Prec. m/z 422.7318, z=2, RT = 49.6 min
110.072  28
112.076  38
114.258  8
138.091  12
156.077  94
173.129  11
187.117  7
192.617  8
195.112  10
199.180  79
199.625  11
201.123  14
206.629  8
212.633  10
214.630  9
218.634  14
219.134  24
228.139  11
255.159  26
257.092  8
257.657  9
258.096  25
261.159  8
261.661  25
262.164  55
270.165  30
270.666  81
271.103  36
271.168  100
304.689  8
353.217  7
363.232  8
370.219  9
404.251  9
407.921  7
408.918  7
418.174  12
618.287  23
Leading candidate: LISLFDH
Probability: 0.45
Runners-up: ILSIFDH (confidence 0.45)
Marked peaks (first sequence):
110.072 → H immonium
156.077 → y1
199.180 → a2
271.103 → y2
418.174 → y3
618.287 → y5

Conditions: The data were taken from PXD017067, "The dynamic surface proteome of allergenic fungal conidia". Digested with trypsin. The instrument used was Q Exactive.